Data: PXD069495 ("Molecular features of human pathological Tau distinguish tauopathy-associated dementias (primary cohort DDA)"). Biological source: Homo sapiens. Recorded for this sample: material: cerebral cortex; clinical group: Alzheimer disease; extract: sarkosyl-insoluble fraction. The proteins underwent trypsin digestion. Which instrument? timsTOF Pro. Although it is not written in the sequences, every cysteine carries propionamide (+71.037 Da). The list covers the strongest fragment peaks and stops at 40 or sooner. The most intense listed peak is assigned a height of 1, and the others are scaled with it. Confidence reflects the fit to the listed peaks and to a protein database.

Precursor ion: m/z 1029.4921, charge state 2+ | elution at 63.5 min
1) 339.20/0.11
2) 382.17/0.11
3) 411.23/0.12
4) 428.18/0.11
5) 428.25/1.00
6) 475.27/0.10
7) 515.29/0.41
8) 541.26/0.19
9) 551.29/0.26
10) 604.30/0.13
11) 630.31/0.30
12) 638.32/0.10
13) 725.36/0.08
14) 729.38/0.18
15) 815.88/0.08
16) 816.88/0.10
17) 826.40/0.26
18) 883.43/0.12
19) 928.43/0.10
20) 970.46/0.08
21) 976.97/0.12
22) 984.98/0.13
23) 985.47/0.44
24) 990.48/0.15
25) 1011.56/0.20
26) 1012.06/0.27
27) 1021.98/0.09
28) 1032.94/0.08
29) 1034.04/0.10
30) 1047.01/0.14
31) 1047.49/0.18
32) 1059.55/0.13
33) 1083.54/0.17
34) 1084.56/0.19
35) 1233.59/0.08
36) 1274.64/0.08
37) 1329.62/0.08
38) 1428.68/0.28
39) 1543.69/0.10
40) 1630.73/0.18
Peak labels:
* 428.25 = y4
* 515.29 = y5
* 630.31 = y6
* 729.38 = y7
* 551.29 = b5
* 638.32 = b6
* 725.36 = b7
* 826.40 = b8
* 883.43 = b9
* 970.46 = b10
* 1083.54 = b11
* 1329.62 = b13
* 1428.68 = b14
* 1543.69 = b15
* 1630.73 = b16
* 815.88 = b16^2+
* 928.43 = b18^2+
* 984.98 = b19^2+
* 411.23 = y4-NH3
* 339.20 = int PQL
* 428.18 = int DSPQ
What it could be:
1) HLSNVSSTGSIDMVDSPQLA | 0.99
Chemical formula: C85H140N24O33S
Theoretical neutral mass: 2056.9735 Da
Explained intensity: 60%
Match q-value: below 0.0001
Source protein: Microtubule-associated protein tau (MAPT, P10636)
Location: 724-743
Species: Homo sapiens
Precursor neutral mass: 2056.970 Da
Peptide ends: one end was not made by the enzyme